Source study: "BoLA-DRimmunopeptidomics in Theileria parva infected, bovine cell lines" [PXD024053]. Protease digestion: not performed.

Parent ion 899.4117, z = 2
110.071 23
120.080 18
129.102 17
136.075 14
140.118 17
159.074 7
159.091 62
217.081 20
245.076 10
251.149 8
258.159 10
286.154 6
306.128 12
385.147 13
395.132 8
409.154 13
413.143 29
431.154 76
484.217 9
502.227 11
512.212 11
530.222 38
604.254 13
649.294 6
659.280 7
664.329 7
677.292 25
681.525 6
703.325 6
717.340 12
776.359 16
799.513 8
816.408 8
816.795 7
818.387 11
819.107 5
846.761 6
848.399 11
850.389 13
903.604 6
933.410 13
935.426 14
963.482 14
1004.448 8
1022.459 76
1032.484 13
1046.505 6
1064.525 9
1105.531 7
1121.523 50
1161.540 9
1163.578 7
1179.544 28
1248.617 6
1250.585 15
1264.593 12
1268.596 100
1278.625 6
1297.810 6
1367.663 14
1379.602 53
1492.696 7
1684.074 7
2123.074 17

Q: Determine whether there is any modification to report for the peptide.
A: No, none.

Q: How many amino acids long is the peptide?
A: 16 residues.

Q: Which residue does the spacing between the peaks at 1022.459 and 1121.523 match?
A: The spacing comes out at 99.064. That corresponds to valine (V), residue mass 99.068.

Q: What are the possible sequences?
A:
#1 EDWVFVSSKDADLTDA (very strong, 99%)

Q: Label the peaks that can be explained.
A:
mz,ion
120.080,imm. F
159.091,imm. W
217.081,a2
245.076,b2
258.159,int WV-28
286.154,int WV
306.128,y3
413.143,b3-18
431.154,b3
502.227,a4
512.212,b4-18
530.222,b4
649.294,a5
659.280,b5-18
677.292,b5
776.359,b6
848.399,y8
935.426,y9
1004.448,y10-18
1022.459,y10
1121.523,y11
1250.585,y12-18
1264.593,b11
1268.596,y12
1367.663,y13
1379.602,b12
1492.696,b13

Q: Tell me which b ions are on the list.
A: b2, b3, b4, b5, b6, b11, b12 and b13.